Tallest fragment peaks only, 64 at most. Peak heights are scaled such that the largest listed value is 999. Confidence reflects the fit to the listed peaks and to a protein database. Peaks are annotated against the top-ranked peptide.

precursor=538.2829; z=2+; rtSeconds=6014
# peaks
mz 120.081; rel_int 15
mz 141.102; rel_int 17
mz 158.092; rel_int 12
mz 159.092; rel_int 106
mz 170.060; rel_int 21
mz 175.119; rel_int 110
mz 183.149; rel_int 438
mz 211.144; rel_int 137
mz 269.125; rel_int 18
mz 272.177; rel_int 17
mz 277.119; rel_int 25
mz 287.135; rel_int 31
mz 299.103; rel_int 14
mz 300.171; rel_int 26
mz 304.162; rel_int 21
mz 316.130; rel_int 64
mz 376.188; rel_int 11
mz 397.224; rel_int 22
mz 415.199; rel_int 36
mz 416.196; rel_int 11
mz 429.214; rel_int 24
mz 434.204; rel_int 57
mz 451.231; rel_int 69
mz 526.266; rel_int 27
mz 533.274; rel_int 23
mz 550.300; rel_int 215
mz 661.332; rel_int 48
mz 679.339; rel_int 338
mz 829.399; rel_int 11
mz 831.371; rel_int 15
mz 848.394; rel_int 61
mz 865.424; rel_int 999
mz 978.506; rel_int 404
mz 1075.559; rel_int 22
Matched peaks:
865.424  y6
183.149  a2
978.506  y7
679.339  y5
550.300  y4
211.144  b2
175.119  y1
159.092  W immonium
451.231  y3
316.130  internal-WE
848.394  y6-NH3
434.204  y3-NH3
661.332  y5-H2O
415.199  internal-WEV
287.135  y2-NH3
526.266  b4
300.171  internal-LW
277.119  internal-FE
429.214  internal-LWE
533.274  y4-NH3
397.224  b3
1075.559  precursor
304.162  y2
272.177  internal-LW-CO
120.081  F immonium
158.092  y1-NH3
376.188  internal-EVF
Match: PLWEVFER
Assignment confidence: high
Formula: C52H74N12O13; Monoisotopic mass: 1074.5498 Da; Explained intensity: 97%; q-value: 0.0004; Measured neutral mass: 1074.551 Da; Residues the ladder does not order: none

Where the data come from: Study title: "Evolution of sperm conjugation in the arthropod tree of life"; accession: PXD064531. Conditions of this sample: organism: Cuerna striata; material: spermatostyles (pooled from several males); extract: SDS-PAGE gel slice, in-gel tryptic digest; fraction: gel slice 2. The protease here was trypsin. Acquired on Orbitrap Fusion Lumos.